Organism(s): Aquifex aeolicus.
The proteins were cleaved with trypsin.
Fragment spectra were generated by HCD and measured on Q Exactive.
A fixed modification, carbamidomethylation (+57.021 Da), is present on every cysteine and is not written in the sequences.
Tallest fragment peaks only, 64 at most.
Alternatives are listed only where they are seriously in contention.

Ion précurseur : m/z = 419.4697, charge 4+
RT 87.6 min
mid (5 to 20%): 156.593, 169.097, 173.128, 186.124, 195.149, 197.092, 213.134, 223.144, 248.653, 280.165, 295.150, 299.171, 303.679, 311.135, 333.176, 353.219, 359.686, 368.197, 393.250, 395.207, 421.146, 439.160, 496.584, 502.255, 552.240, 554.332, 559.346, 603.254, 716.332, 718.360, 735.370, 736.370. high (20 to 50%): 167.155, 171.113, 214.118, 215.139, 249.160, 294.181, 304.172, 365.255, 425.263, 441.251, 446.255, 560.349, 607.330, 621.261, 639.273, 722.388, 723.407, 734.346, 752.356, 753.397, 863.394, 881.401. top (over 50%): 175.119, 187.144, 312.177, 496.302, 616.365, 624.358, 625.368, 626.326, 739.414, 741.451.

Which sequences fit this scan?
GLEDHGLSLEQAIHR
How sure: very strong, 99%

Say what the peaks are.
y1 = 175.12 | y2 = 312.18 | y2(2+) = 156.59 | y3 = 425.26 | y3(2+) = 213.13 | y4 = 496.30 | y4(2+) = 248.65 | y5 = 624.36 | y6 = 753.40 | y13(3+) = 502.26 | b2 = 171.11 | b5 = 552.24 | y2-NH3 = 295.15 | y5-NH3 = 607.33 | y5-NH3(2+) = 304.17 | y6-NH3 = 736.37 | y6-H2O(2+) = 368.20 | int. HGLS = 395.21 | int. EDHG = 439.16

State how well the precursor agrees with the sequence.
Using the theoretical m/z of 419.4694, one obtains an error of +0.7 ppm.

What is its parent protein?
DNA-directed RNA polymerase subunit beta' (rpoC, O67763), residues 263 to 277.

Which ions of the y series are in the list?
y1, y2, y3, y4, y5, y6 and y13.